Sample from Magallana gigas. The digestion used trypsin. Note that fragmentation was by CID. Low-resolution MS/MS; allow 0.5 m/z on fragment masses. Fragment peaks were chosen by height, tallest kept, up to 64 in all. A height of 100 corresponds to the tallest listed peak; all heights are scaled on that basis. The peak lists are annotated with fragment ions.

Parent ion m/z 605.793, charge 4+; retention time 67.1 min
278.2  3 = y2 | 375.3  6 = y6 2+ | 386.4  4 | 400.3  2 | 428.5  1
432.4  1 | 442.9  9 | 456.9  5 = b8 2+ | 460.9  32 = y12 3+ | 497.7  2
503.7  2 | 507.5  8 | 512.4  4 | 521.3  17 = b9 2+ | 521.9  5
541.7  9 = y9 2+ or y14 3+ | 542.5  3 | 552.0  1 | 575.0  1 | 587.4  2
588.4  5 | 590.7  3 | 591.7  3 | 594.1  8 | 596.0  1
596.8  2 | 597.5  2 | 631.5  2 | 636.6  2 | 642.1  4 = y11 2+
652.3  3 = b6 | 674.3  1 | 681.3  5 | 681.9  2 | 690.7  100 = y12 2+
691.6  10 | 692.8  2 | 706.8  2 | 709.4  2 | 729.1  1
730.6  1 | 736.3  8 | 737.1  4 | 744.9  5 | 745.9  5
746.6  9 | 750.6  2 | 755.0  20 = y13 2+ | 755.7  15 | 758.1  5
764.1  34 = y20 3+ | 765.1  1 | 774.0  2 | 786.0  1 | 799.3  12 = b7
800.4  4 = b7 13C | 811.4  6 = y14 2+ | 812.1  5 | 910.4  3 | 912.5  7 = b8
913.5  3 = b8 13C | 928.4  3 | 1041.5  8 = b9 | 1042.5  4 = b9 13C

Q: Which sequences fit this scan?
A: MGDKGYFIEPTVFADVKDEMK - firm, 99%